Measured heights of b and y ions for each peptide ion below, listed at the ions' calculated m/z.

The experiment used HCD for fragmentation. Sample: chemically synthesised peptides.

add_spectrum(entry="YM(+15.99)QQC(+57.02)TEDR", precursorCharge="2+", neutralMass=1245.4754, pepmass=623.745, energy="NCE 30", mz=[175.1190, 290.1459, 311.1060, 419.1885, 439.1646, 468.6956, 520.2361, 542.2133, 567.2231, 680.2668, 808.3254, 936.3840, 1083.4193], relInt=[170, 130, 260, 90, 90, 30, 180, 170, 30, 400, 340, 999, 30], annotation=["y1", "y2", "b2", "y3", "b3", "y7²⁺", "y4", "y8²⁺", "b4", "y5", "y6", "y7", "y8"])

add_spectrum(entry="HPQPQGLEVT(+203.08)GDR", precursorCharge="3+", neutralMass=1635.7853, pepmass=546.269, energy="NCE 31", mz=[175.1190, 235.1190, 323.1588, 347.1674, 363.1775, 588.2889, 645.3104, 651.2944, 750.3629, 758.3944, 879.4054, 887.4370, 986.5054], relInt=[290, 999, 70, 130, 260, 30, 210, 60, 90, 80, 90, 160, 20], annotation=["y1", "b2", "b6²⁺", "y3", "b3", "b5", "b6", "y4", "y5", "b7", "y6", "b8", "b9"])

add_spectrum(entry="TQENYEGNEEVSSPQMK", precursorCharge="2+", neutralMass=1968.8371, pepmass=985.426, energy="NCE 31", mz=[147.1128, 230.1135, 278.1533, 359.1561, 406.2119, 473.1991, 503.2646, 590.2966, 636.2624, 677.3287, 749.3300, 765.3050, 776.3971, 905.4397, 1034.4823, 1065.4120, 1148.5253, 1194.4546, 1205.5466, 1293.5229, 1334.5892, 1497.6526, 1611.6956, 1740.7382], relInt=[50, 609, 110, 240, 40, 180, 999, 380, 250, 779, 20, 90, 320, 240, 210, 50, 140, 40, 959, 20, 569, 200, 170, 130], annotation=["y1", "b2", "y2", "b3", "y3", "b4", "y4", "y5", "b5", "y6", "y13²⁺", "b6", "y7", "y8", "y9", "b9", "y10", "b10", "y11", "b11", "y12", "y13", "y14", "y15"])

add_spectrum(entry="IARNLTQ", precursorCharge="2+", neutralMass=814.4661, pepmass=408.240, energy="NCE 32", mz=[147.0764, 185.1284, 228.1399, 248.1241, 335.2057, 341.2296, 455.2725, 568.3566, 631.3522, 669.4042, 702.3893], relInt=[999, 40, 30, 260, 30, 210, 589, 519, 180, 330, 599], annotation=["y1", "b2", "b4²⁺", "y2", "b6²⁺", "b3", "b4", "b5", "y5", "b6", "y6"])

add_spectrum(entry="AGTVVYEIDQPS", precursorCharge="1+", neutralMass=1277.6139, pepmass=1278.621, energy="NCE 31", mz=[106.0499, 203.1026, 230.1135, 329.1819, 428.2504, 591.3137, 720.3563, 833.4404, 948.4673], relInt=[60, 310, 240, 939, 999, 320, 909, 280, 270], annotation=["y1", "y2", "b3", "b4", "b5", "b6", "b7", "b8", "b9"])

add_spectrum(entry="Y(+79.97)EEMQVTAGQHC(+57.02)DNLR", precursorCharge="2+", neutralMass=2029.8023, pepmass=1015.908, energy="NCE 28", mz=[175.1190, 373.0795, 402.2459, 502.1221, 633.1626, 635.8015, 677.3035, 699.8307, 761.2212, 765.3510, 814.3624, 829.8723, 860.2896, 942.4210, 999.4425, 1070.4796, 1171.5272, 1270.5957, 1398.6543], relInt=[140, 270, 230, 280, 160, 60, 180, 60, 250, 160, 260, 170, 190, 60, 639, 430, 999, 310, 80], annotation=["y1", "b2", "y3", "b3", "b4", "y11²⁺", "y5", "y12²⁺", "b5", "y13²⁺", "y6", "y14²⁺", "b6", "y7", "y8", "y9", "y10", "y11", "y12"])

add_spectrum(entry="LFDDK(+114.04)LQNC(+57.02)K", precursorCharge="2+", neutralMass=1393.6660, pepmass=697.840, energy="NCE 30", mz=[147.1128, 261.1598, 307.1435, 376.1867, 421.1864, 452.7371, 491.2137, 510.2506, 549.2449, 567.7640, 641.2982, 662.3290, 733.3515, 846.4356, 904.4669, 974.4942, 1019.4938, 1088.5371, 1134.5208, 1248.5677, 1281.5892], relInt=[140, 310, 360, 150, 549, 100, 80, 110, 470, 300, 589, 619, 210, 130, 300, 90, 360, 30, 999, 20, 120], annotation=["y1", "b2", "y2", "b3", "y3", "y6²⁺", "b4", "y7²⁺", "y4", "y8²⁺", "y9²⁺", "y5", "b5", "b6", "y6", "b7", "y7", "b8", "y8", "b9", "y9"])

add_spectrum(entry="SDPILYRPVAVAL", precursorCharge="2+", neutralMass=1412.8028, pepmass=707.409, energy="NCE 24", mz=[132.1019, 203.1390, 300.1190, 302.2074, 413.2031, 526.2871, 556.8086, 569.3657, 606.3792, 641.8613, 689.3505, 725.4669, 845.4516, 888.5302, 1001.6143, 1041.5728, 1112.6099, 1114.6982, 1211.6783, 1282.7155], relInt=[430, 829, 110, 120, 280, 559, 400, 220, 999, 799, 310, 230, 629, 679, 549, 150, 500, 200, 819, 240], annotation=["y1", "y2", "b3", "y3", "b4", "b5", "b10²⁺", "y6", "y11²⁺", "b12²⁺", "b6", "y7", "b7", "y8", "y9", "b9", "b10", "y10", "b11", "b12"])

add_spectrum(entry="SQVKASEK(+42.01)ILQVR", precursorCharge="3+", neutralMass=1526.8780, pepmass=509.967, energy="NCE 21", mz=[175.1190, 216.0979, 258.1686, 274.1874, 314.7107, 315.1663, 399.7634, 402.2459, 450.7429, 464.2847, 507.2849, 515.3300, 543.3193, 563.8270, 601.3304, 607.3668, 627.8563, 628.4141, 656.9010, 720.9303, 730.3730, 798.5196, 900.4785, 1013.5626], relInt=[40, 280, 110, 90, 100, 50, 120, 310, 639, 10, 200, 869, 10, 90, 20, 190, 60, 430, 999, 10, 70, 50, 320, 110], annotation=["y1", "b2", "y4²⁺", "y2", "y5²⁺", "b3", "y6²⁺", "y3", "b8²⁺", "y7²⁺", "b9²⁺", "y4", "y9²⁺", "b10²⁺", "b6", "y10²⁺", "b11²⁺", "y5", "y11²⁺", "y12²⁺", "b7", "y6", "b8", "b9"])

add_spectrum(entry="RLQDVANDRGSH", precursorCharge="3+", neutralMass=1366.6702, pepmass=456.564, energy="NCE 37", mz=[156.0768, 199.6292, 228.6193, 243.1088, 257.1426, 270.1924, 300.1302, 343.1543, 378.6728, 398.2510, 428.2070, 456.2314, 513.2780, 534.7809, 563.2916, 571.2583, 606.8076, 612.3464, 683.3835, 685.3012, 756.3383, 797.4265, 855.4067, 912.4534, 970.4337], relInt=[290, 20, 50, 20, 20, 130, 40, 30, 30, 130, 20, 50, 999, 40, 30, 60, 80, 140, 60, 210, 230, 20, 20, 60, 20], annotation=["y1", "b3²⁺", "y4²⁺", "y2", "b4²⁺", "b2", "y3", "y6²⁺", "y7²⁺", "b3", "y8²⁺", "y4", "b4", "b9²⁺", "b10²⁺", "y5", "b11²⁺", "b5", "b6", "y6", "y7", "b7", "y8", "b8", "y9"])

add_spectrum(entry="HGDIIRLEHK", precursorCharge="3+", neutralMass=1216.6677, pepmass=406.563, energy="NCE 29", mz=[147.1128, 195.0876, 284.1717, 310.1146, 346.6956, 403.2376, 423.1987, 454.7874, 467.7589, 512.3009, 526.2984, 536.2827, 540.8116, 682.3995, 692.3839, 795.4835, 805.4679, 934.5105], relInt=[410, 290, 140, 320, 150, 80, 210, 120, 999, 20, 20, 539, 390, 20, 40, 20, 10, 569], annotation=["y1", "b2", "y2", "b3", "b6²⁺", "b7²⁺", "b4", "y7²⁺", "b8²⁺", "y8²⁺", "y4", "b5", "y9²⁺", "y5", "b6", "y6", "b7", "b8"])

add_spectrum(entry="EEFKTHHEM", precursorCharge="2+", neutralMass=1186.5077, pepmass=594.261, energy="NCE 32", mz=[150.0583, 259.0925, 279.1009, 391.6843, 416.1598, 455.2143, 465.2185, 519.7356, 529.7398, 553.2188, 654.2664, 772.3624, 782.3614, 909.4213, 929.4298], relInt=[90, 569, 140, 110, 999, 140, 430, 549, 170, 360, 589, 270, 529, 180, 410], annotation=["y1", "b2", "y2", "y6²⁺", "y3", "b7²⁺", "y7²⁺", "b8²⁺", "y8²⁺", "y4", "y5", "b6", "y6", "b7", "y7"])